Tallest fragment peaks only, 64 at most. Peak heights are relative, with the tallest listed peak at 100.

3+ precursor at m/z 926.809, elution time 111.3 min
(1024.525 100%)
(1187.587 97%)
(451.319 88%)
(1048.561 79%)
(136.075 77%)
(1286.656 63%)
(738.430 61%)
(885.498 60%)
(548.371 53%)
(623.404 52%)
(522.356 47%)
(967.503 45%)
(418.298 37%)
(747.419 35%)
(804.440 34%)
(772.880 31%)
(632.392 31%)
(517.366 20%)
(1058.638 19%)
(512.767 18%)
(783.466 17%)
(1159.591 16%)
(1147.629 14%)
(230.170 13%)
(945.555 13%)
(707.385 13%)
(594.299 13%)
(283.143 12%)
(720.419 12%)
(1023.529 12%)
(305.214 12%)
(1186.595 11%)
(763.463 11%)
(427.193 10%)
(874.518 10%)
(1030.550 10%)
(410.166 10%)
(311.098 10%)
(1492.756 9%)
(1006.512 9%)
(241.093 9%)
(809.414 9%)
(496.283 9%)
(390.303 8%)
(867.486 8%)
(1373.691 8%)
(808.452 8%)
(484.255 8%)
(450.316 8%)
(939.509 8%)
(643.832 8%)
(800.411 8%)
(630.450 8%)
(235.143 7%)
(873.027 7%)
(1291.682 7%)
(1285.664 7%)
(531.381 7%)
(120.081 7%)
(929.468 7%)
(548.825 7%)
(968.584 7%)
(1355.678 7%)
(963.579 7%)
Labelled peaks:
451.319: y1 +K[+304.2071]
522.356: y2 +A
623.404: y3 +T
738.430: y4 +D
885.498: y5 +F
1048.561: y6 +Y
1147.629: y7 +V
1291.682: y9 +GS
1492.756: y11 +SN
418.298: b1 +[+304.2071]-I
517.366: b2 +V
632.392: b3 +D
747.419: b4 +N[+0.9840]
804.440: b5 +G
967.503: b6 +Y
1024.525: b7 +G
1187.587: b8 +Y
1286.656: b9 +V
1373.691: b10 +S
720.419: y4-18
867.486: y5-18
1030.550: y6-18
1006.512: b7-18
1355.678: b10-18
390.303: a1
939.509: a6
1159.591: a8
120.081: imm F
136.075: imm Y
305.214: cleaved tag
Peptide: [+304.2071]-IVDN[+0.9840]GYGYVSNGSVYFDTAK[+304.2071] (99%)
Monoisotopic mass: 2777.4045 Da; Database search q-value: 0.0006; Protein match: Cysteine--tRNA ligase, cytoplasmic (CARS1, P49589); Species: Homo sapiens

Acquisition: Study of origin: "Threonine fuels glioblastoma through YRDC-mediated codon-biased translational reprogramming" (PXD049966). Sample: Homo sapiens. Sample conditions: strain: GSC456; material: glioblastoma stem cells; health: glioblastoma; fraction: 04. Cleaved with trypsin. Run on Orbitrap Fusion Lumos, fragmented with HCD.